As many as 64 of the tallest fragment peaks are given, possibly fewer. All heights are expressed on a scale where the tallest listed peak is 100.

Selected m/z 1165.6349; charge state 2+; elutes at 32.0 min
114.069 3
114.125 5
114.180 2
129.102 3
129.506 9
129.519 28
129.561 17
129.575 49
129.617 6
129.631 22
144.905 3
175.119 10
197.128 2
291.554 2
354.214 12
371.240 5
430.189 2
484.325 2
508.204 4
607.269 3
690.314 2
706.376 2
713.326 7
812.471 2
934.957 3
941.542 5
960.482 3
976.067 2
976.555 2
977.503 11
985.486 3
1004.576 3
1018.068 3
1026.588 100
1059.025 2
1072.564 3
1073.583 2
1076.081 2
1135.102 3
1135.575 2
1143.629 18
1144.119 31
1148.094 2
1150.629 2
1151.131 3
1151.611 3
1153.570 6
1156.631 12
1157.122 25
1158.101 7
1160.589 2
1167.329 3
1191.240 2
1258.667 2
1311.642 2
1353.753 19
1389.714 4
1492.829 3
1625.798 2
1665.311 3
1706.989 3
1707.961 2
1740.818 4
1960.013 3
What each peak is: 175.119 y1, 197.128 internal-PV, 354.214 y3-NH3, 371.240 y3, 484.325 y4, 508.204 b5, 607.269 b6, 690.314 b7-H2O, 941.542 y9, 960.482 b9-NH3, 976.067 y19++, 977.503 b9, 1018.068 y20-NH3++, 1026.588 y20++, 1156.631 p-H2O++, 1157.122 p-NH3++, 1258.667 b12, 1353.753 y13, 1389.714 b13, 1492.829 y14-NH3, 1960.013 b19
Suggested sequence: YDTGAVTLRPAIMPATTSLPVR
Confidence: 0.90
Modified residues: none | Molecular formula: C103H172N28O31S | Precursor mass error: +3.8 ppm | Share of listed intensity explained: 45% | Bond coverage: 10 of 21 | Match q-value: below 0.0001 | Protein: Lipoprotein (Amuc_0074, B2ULD0) | Organism: Akkermansia muciniphila | Measured neutral mass: 2329.255 Da

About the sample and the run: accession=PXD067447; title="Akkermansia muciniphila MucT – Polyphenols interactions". Taxonomy: Akkermansia muciniphila ATCC BAA-835. The sample: strain: MucT (ATCC BAA-835); material: cells; medium: basal medium; treatment: vehicle control; time: 12 h. Digestion was done with trypsin. The measurements used Orbitrap Exploris 480 as the mass spectrometer and HCD for fragmentation.